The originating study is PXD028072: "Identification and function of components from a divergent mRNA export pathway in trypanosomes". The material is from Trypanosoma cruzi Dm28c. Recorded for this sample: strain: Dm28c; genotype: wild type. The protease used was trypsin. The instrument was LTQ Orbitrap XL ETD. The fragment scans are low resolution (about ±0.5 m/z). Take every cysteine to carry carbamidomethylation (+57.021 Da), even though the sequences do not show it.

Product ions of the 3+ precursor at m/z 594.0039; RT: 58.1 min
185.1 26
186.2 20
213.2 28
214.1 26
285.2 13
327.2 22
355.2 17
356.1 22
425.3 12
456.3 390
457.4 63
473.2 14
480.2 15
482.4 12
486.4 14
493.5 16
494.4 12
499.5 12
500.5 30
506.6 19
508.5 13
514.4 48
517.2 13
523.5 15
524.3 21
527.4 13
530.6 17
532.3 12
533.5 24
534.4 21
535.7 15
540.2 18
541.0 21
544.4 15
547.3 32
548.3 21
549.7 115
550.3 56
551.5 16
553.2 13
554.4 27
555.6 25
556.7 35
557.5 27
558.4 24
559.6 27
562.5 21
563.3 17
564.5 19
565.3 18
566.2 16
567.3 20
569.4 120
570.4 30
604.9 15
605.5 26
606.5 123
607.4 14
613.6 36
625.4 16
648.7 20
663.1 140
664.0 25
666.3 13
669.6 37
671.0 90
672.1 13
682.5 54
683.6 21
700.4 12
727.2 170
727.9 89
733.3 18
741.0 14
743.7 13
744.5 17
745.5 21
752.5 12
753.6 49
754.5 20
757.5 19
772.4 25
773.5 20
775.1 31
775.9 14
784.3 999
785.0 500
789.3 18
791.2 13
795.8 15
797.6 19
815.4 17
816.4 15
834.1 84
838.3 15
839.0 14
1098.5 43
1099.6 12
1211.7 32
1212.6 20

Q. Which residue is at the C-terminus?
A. R (arginine).

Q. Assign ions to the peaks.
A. 784.3 -> y14 2+ | 456.3 -> y4 | 727.2 -> y13 2+ | 663.1 -> b12 2+ | 606.5 -> b11 2+ | 569.4 -> y5 | 549.7 -> b10 2+ | 834.1 -> y15 2+ | 457.4 -> y4 13C | 682.5 -> y6 | 753.6 -> y7 | 514.4 -> b9 2+ | 1098.5 -> b10 | 669.6 -> y12 2+ | 1211.7 -> b11 | 570.4 -> y5 13C | 213.2 -> b2 | 185.1 -> a2 | 683.6 -> y6 13C | 1212.6 -> b11 13C | 754.5 -> y7 13C | 1099.6 -> b10 13C

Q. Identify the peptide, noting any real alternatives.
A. IVDDEGRLEAILPAIR (99%)

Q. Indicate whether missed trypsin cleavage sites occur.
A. The number of missed sites is 1: after R7.

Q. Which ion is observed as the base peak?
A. The peak at m/z 784.3 belongs to y14 2+, i.e. the last 14 residues (DDEGRLEAILPAIR), charge 2+.